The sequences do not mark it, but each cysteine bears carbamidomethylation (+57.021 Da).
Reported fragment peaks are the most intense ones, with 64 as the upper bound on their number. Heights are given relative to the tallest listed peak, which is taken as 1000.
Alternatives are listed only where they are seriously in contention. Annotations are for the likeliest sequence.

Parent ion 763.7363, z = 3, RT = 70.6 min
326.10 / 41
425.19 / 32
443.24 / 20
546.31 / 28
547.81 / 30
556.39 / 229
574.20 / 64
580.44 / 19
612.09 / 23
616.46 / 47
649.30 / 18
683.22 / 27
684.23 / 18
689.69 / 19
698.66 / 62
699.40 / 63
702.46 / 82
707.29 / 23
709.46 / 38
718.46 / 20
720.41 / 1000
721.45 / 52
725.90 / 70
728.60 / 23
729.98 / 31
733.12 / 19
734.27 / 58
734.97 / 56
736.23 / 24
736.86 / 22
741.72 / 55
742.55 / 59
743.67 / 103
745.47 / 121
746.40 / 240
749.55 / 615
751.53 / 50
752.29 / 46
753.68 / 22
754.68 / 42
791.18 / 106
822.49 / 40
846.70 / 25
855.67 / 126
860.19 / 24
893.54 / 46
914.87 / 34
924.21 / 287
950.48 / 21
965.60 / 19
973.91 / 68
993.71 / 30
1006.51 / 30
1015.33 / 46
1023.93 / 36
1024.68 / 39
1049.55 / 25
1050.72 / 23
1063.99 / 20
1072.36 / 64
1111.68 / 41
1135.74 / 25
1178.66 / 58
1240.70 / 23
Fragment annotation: 326.10 = b4-H2O, 425.19 = b5-H2O, 556.39 = y10++, 709.46 = b7, 743.67 = b15++, 791.18 = y15++, 822.49 = b8, 855.67 = y16++, 893.54 = b9, 924.21 = y17++, 950.48 = b10, 1049.55 = b11, 1111.68 = y10, 1178.66 = b12, 1240.70 = y11
Leading candidate: (carb)-AGATVHELAGVEPNPRVSTVNK
ID confidence: fair
Measured neutral mass: 2288.187 Da

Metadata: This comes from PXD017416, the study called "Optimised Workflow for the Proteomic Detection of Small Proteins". Origin (species): Bacillus subtilis subsp. subtilis str. 168. Experimental condition: strain: 168 trp+; material: cells; extract: Lys-C digest; method: LTQ Orbitrap Elite, CID. Ions fragmented via CID. Fragment tolerance: 0.5 m/z.